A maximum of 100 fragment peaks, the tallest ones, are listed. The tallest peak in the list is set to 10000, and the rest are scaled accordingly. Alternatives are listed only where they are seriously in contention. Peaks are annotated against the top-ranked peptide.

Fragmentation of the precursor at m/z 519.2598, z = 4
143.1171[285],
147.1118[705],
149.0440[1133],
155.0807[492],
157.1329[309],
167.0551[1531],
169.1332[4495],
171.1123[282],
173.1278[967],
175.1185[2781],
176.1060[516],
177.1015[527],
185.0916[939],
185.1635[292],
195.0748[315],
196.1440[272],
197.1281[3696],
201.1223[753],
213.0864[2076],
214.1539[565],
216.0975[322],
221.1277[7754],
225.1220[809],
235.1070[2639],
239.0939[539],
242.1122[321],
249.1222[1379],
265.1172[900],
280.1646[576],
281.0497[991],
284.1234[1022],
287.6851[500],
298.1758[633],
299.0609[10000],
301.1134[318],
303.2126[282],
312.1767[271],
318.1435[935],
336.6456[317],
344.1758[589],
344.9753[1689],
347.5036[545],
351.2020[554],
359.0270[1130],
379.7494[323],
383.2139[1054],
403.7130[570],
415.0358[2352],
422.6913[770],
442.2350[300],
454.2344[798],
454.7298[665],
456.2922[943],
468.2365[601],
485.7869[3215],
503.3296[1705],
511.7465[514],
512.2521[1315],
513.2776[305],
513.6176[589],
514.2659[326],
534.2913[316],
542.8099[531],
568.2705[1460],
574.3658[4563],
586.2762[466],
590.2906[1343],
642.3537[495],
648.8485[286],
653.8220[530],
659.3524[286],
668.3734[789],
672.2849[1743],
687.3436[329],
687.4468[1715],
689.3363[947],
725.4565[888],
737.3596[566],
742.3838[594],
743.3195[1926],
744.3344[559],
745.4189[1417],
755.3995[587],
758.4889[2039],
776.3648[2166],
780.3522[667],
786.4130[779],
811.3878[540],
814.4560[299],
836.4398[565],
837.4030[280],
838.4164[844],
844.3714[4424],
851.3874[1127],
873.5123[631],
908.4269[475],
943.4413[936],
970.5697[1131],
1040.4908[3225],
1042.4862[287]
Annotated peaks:
175.1185	y1 +R
312.1767	y2 +H
383.2139	y3 +A
512.2521	y4 +E
672.2849	y5 +C[Carbamidomethyl]
336.6456	y5^2
743.3195	y6 +A
844.3714	y7 +T
422.6913	y7^2
943.4413	y8 +V
1040.4908	y9 +P
347.5036	y9^3
590.2906	y16^3
249.1222	b2 +TF
838.4164	b8
468.2365	b9^2 +P
511.7465	y9-18^2
837.4030	b16-18^2
221.1277	a2
280.1646	internal PVT-18
298.1758	internal PVT
318.1435	internal PGY
514.2659	internal PGYPV
Best candidate: TFGSKPGYPVPVTAC[Carbamidomethyl]EAHR
Confidence: 99%
Alternatives: none found
Modifications: carbamidomethylation on C15
Chemical formula: C92H140N26O27S
Monoisotopic mass: 2073.0102 Da
Precursor error: -0.0 ppm
Intensity explained: 29%
Backbone bonds with an ion: 13 of 18
Protein: Inositol polyphosphate-related phosphatase domain-containing protein (TGGT1_202200, S7UVE2)
Location: 286-304
Measured neutral mass: 2073.010 Da
Stretches of unproven order: T1-F2, S4-Y8

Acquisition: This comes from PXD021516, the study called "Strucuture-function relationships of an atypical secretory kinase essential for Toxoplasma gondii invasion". Species sampled: Toxoplasma gondii GT1. Proteins were proteolysed with trypsin. The instrument used was Q Exactive Plus.